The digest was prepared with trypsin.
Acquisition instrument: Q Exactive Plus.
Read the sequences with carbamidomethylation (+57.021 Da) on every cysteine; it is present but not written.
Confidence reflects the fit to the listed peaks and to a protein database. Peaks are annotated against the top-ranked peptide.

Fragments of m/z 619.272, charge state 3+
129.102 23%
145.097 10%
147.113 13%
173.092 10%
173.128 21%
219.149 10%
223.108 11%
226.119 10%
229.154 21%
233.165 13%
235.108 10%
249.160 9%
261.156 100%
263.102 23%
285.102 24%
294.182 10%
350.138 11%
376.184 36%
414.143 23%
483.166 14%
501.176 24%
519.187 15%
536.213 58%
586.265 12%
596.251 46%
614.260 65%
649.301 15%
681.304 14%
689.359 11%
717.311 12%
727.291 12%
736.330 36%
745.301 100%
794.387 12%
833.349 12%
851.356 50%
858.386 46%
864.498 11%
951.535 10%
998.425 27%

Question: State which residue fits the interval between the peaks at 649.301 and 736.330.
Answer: They sit 87.029 apart, and that matches serine (S) (residue mass 87.032).

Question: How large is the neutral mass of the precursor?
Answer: Mass (neutral) 1854.794 Da, computed as (m/z − 1.00728) × 3.

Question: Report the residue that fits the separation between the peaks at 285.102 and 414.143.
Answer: The spacing of 129.041 matches glutamate (E), whose residue mass is 129.043.

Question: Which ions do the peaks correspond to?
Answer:
mz,ion
147.113,y1 +K
261.156,y2 +N
376.184,y3 +N[+0.9840]
536.213,y4 +C
649.301,y5 +I
736.330,y6 +S
851.356,y7 +D
998.425,y8 +F
285.102,b2 +M[+15.9949]H
414.143,b3 +E
501.176,b4 +S
614.260,b5 +L
745.301,b6 +M
858.386,b7 +L
129.102,y1-H2O
519.187,y4-NH3
833.349,y7-H2O
483.166,b4-H2O
596.251,b5-H2O
681.304,b6-CH4SO
727.291,b6-H2O
794.387,b7-CH4SO
586.265,a5
717.311,a6
235.108,int(FD-CO)
263.102,int(FD)
350.138,int(FDS)

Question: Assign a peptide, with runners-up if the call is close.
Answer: M[+15.9949]HESLMLFDSICN[+0.9840]NK
Confidence in the match: highly likely, 90%
Could also be: M[+15.9949]HESLMLFDSICNN[+0.9840]K - less likely, 10%
Localization is not certain.

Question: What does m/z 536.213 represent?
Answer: m/z 536.213, ion y4, the last 4 residues (CNNK), charge 1+.

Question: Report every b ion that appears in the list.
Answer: b2, b3, b4, b5, b6 and b7.

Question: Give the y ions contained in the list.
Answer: y1, y2, y3, y4, y5, y6, y7 and y8.